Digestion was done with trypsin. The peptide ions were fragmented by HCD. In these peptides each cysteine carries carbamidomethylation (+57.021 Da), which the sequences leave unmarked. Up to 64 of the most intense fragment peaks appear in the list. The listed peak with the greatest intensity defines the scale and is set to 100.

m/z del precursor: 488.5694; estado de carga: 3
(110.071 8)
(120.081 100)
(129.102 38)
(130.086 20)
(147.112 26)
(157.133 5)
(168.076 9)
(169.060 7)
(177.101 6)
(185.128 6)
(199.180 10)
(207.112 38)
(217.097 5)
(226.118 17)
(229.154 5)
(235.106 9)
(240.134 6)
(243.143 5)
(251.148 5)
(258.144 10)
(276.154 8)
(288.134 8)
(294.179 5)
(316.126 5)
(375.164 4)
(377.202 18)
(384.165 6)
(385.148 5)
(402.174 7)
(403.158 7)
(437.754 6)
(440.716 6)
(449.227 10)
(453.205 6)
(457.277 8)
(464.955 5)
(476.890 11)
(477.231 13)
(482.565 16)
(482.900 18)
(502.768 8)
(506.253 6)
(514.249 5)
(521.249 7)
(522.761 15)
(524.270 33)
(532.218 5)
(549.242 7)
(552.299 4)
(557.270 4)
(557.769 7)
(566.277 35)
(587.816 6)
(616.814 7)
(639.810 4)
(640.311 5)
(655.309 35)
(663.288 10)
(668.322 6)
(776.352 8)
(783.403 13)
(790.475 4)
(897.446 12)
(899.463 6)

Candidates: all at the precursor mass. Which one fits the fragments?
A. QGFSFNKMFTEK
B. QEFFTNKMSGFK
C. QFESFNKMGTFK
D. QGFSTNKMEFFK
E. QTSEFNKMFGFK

A, sequence QGFSFNKMFTEK.

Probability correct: 99%
Interpreted peaks:
  120.081 F immonium
  129.102 y1-H2O
  207.112 int FS-CO
  566.277 y9++
  655.309 y5
  524.270 y4
  147.112 y1
  130.086 y1-NH3
  482.900 prec-H2O+++ iso1
  377.202 y3
  482.565 prec-H2O+++
  522.761 y8++
  783.403 y6
  897.446 y7
  449.227 y7++
  258.144 y2-H2O
  663.288 b6-H2O
  235.106 int FS
  168.076 b2-H2O
  276.154 y2
  403.158 b4-NH3
  549.242 b5-H2O
  521.249 int FNKM
  169.060 b2-NH3
  402.174 b4-H2O
  557.769 y9-NH3++
  440.716 y7-NH3++
  668.322 y11++
  217.097 int FS-H2O
  316.126 b3-NH3
  514.249 y8-NH3++
  640.311 y10++ iso1
  243.143 int NK
  639.810 y10++
  557.270 y9-H2O++